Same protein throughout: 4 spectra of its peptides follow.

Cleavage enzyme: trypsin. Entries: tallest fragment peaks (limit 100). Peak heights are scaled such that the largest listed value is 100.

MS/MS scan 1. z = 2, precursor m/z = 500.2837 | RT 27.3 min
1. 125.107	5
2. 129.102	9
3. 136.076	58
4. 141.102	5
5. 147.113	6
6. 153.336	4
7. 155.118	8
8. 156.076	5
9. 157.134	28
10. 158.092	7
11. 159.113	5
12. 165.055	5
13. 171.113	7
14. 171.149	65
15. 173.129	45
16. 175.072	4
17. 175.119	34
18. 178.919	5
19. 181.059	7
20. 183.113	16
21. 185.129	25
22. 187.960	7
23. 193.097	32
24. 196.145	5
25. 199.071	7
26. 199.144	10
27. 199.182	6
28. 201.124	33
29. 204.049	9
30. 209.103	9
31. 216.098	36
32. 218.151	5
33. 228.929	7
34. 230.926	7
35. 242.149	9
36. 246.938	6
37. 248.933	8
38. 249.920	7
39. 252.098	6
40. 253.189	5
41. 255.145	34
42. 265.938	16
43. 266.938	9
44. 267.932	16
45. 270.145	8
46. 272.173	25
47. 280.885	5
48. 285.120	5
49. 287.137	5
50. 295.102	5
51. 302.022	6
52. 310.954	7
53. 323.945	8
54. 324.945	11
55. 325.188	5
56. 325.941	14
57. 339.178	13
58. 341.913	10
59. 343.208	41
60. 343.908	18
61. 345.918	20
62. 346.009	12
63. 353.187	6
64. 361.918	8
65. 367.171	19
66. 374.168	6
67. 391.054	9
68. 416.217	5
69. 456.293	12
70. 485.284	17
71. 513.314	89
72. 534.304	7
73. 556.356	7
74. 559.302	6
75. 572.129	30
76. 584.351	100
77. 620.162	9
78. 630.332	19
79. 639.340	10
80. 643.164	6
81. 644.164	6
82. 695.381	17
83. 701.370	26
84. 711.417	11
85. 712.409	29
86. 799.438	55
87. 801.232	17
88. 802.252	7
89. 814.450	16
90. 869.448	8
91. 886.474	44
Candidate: LSSQAGIAPR, probability 0.99
Fragment assignments: 157.13 internal IA-28, 158.09 y1-17, 171.11 internal GI, 173.13 a2, 175.07 internal SS, 175.12 y1, 183.11 b2-18, 185.13 internal IA, 201.12 b2, 216.10 internal SQ, 242.15 internal AGI, 255.15 y2-17, 270.15 b3-18, 272.17 y2, 287.14 internal SQA, 343.21 y3, 374.17 internal SSQA, 416.22 b4, 456.29 y4, 513.31 y5, 584.35 y6, 639.34 b7-18, 695.38 y7-17, 712.41 y7, 799.44 y8, 869.45 y9-17, 886.47 y9

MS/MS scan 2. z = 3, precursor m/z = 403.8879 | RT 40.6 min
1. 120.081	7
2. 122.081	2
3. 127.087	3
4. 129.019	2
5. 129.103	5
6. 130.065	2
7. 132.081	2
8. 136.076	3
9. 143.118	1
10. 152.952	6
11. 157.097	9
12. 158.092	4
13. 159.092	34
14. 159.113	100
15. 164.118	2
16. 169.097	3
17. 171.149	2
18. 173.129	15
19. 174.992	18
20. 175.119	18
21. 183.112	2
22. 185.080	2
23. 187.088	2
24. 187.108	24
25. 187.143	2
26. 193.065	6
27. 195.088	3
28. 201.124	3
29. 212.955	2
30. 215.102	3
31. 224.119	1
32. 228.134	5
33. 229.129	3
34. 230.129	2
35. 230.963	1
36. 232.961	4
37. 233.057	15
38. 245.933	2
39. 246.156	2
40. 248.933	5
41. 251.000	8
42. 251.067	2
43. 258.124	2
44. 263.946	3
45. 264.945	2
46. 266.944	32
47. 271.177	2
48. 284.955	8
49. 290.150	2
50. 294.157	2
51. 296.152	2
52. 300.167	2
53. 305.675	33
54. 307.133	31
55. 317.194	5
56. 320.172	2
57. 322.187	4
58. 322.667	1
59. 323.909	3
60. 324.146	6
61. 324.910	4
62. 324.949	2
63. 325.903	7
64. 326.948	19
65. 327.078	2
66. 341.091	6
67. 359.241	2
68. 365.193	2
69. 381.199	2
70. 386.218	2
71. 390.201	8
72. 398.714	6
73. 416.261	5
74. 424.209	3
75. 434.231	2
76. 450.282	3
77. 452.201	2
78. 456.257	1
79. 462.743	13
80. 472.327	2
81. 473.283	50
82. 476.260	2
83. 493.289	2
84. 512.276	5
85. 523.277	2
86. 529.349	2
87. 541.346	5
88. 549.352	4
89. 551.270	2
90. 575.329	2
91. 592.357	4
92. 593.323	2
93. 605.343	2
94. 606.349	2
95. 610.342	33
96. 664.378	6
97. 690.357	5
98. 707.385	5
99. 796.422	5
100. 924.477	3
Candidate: SVVGAWHGVAAR, probability 0.99
Fragment assignments: 129.10 internal VG-28, 157.10 internal VG, 158.09 y1-17, 159.09 immonium W, 159.11 a2, 169.10 b2-18, 175.12 y1, 187.11 b2, 195.09 internal HG, 228.13 internal VGA, 229.13 y2-17, 230.13 internal AW-28, 246.16 y2, 258.12 internal AW, 294.16 internal HGV, 296.15 internal WH-28, 300.17 y3-17, 305.68 y6^2, 317.19 y3, 324.15 internal WH, 365.19 internal HGVA, 390.20 y7-17^2, 398.71 y7^2, 416.26 y4, 434.23 y8^2, 452.20 internal GAWH, 456.26 y5-17, 462.74 y9^2, 473.28 y5, 512.28 y10^2, 610.34 y6, 796.42 y7, 924.48 y9

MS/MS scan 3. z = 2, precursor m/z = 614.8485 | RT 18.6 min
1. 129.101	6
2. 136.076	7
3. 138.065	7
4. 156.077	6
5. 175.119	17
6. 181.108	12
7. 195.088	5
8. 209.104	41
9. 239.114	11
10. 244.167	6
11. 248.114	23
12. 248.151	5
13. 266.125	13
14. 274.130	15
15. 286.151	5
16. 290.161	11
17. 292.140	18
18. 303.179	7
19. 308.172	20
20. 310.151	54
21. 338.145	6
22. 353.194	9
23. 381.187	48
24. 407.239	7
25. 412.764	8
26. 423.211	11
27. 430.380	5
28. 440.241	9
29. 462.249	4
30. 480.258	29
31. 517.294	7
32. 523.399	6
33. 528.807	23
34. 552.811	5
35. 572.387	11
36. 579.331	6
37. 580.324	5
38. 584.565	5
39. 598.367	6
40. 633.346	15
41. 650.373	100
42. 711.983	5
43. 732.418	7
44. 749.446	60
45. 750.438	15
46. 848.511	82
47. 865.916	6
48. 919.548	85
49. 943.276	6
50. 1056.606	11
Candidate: ATHAVVPLHQR, probability 0.99
Fragment assignments: 175.12 y1, 181.11 internal HA-28, 209.10 internal HA, 239.11 internal TH, 266.13 internal HQ, 286.15 y2-17, 292.14 b3-18, 303.18 y2, 308.17 internal HAV, 310.15 b3, 353.19 a4, 381.19 b4, 407.24 internal HAVV, 423.21 y3-17, 440.24 y3, 462.25 b5-18, 480.26 b5, 528.81 y9^2, 579.33 b6, 633.35 y5-17, 650.37 y5, 732.42 y6-17, 749.45 y6, 848.51 y7, 919.55 y8, 1056.61 y9

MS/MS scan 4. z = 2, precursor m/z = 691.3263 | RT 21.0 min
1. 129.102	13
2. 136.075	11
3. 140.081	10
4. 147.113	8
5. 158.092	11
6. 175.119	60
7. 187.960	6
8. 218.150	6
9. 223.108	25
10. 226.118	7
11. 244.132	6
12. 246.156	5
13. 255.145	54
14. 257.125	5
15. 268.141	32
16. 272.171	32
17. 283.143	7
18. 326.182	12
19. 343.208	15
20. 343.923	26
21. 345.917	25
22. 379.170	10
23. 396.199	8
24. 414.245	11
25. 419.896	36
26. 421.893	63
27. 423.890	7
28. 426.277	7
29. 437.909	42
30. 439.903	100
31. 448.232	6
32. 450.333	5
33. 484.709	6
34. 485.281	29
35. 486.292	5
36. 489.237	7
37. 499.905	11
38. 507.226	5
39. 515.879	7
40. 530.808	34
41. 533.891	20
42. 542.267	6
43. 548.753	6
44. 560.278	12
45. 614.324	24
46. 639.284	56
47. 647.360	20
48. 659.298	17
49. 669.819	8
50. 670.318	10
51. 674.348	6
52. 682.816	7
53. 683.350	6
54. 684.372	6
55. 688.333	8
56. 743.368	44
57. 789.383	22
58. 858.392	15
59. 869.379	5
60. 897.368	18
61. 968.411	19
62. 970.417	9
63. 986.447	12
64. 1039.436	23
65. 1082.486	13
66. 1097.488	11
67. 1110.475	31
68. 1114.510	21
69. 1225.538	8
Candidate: [Gln->pyro-Glu]-QRQQDEEAAAPR, probability 0.99
Fragment assignments: 158.09 y1-17, 175.12 y1, 255.15 y2-17, 257.13 internal QQ, 268.14 b2, 272.17 y2, 326.18 y3-17, 343.21 y3, 379.17 b3-17, 396.20 b3, 414.25 y4, 484.71 b8^2, 485.28 y5, 507.23 b4-17, 548.75 y10-18^2, 614.32 y6, 639.28 b5, 682.82 parent-17^2, 743.37 y7, 858.39 y8, 869.38 a7, 897.37 b7, 968.41 b8, 986.45 y9, 1039.44 b9, 1082.49 a10, 1097.49 y10-17, 1110.48 b10, 1114.51 y10

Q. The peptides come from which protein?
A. Kinesin motor domain-containing protein (PTSG_00960, F2TXZ8, Salpingoeca rosetta).

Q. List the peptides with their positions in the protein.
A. QRQQDEEAAAPR (99-110), ATHAVVPLHQR (188-198), LSSQAGIAPR (440-449), SVVGAWHGVAAR (490-501).

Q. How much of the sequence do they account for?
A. Out of 745 residues, 45; that is 6%.